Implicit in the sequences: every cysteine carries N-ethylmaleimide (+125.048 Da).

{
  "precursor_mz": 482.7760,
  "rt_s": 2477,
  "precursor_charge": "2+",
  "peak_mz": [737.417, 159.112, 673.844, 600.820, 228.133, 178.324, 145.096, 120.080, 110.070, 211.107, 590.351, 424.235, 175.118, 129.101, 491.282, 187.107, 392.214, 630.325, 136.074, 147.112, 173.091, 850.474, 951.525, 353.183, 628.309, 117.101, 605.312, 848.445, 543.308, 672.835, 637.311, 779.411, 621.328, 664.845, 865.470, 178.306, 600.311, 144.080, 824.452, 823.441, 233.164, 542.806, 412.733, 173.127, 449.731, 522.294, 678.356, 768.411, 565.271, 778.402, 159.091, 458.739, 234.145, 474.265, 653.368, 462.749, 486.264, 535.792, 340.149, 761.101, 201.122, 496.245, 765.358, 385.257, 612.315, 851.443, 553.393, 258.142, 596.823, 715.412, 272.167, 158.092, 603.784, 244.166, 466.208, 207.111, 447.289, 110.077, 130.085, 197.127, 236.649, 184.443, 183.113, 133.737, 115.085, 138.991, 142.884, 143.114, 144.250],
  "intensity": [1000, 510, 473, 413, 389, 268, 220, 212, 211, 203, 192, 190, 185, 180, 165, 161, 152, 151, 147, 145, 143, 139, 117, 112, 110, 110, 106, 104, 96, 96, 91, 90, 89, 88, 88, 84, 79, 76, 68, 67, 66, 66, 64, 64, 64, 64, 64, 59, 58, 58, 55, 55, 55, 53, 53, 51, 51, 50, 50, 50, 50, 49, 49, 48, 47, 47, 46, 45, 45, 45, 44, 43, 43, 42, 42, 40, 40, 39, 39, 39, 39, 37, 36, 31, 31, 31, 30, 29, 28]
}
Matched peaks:
* 147.112 = y1+ +K
* 234.145 = y2+ +S
* 392.214 = y4+ +SA
* 491.282 = y5+ +V
* 590.351 = y6+ +V
* 737.417 = y7+ +F
* 865.470 = y8+ +Q
* 228.133 = b2+ +VQ
* 474.265 = b4+ +FV
* 129.101 = y1-H2O+
* 130.085 = y1-NH3+
* 848.445 = y8-NH3+
* 424.235 = y8-H2O++
* 211.107 = b2-NH3+
* 258.142 = int(VSA)
* 120.080 = imm(F)
Candidate: VQFVVSASK - 0.99
Elemental formula: C44H73N11O13
Calculated mass: 963.5389 Da
Intensity explained: 33%
Bond coverage: 7 of 8
Measured neutral mass: 963.537 Da
Stretches of unproven order: S6-A7

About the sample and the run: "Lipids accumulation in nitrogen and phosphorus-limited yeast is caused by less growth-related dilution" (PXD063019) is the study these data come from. Species in the dataset: Yarrowia lipolytica and Rhodotorula toruloides. Sample conditions: strain: IFO0880; material: cells; method: label-free data-dependent acquisition, Orbitrap Fusion Lumos. The proteins were cleaved with trypsin. Spectra were acquired by HCD fragmentation.